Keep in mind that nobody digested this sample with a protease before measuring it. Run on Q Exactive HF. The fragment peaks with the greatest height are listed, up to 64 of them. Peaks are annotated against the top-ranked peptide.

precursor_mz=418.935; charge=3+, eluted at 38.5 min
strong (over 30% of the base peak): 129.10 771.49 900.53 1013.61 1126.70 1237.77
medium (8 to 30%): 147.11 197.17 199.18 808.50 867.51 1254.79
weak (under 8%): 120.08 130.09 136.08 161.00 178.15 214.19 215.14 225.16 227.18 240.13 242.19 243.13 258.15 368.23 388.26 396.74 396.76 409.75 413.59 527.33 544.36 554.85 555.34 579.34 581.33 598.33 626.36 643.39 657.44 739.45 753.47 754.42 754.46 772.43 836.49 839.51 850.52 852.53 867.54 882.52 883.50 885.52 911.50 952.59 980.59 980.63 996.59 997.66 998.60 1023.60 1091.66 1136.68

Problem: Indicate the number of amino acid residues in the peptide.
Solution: Residue count: 10.

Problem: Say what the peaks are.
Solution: 147.11 is y1 +K, 388.26 is y3 +LQ, 544.36 is y4 +R, 657.44 is y5 +L, 771.49 is y6 +N, 900.53 is y7 +E, 1013.61 is y8 +L, 1126.70 is y9 +I, 242.19 is b2 +KI, 867.54 is b7, 980.63 is b8 +L, 554.85 is b9^2 +Q, 129.10 is y1-H2O, 130.09 is y1-NH3, 258.15 is y2-NH3, 527.33 is y4-NH3, 754.46 is y6-NH3, 882.52 is y7-H2O, 883.50 is y7-NH3, 996.59 is y8-NH3, 555.34 is y9-NH3^2, 225.16 is b2-NH3, 581.33 is b5-NH3, 850.52 is b7-NH3, 1091.66 is b9-NH3, 214.19 is a2, 1254.79 is precursor, 199.18 is internal-IL-CO, 215.14 is internal-LE-CO, 227.18 is internal-IL, 243.13 is internal-LE

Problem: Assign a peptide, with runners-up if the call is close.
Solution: KILENLRLQK [secure]

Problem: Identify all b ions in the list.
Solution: b2, b7, b8 and b9.

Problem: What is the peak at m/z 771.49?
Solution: Peak m/z 771.49 -> y6: the last 6 residues (NLRLQK), charge 1+.

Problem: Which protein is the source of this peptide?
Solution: Creatine kinase S-type, mitochondrial (CKMT2, P17540), residues 344 to 353 (shared; other genes: 1).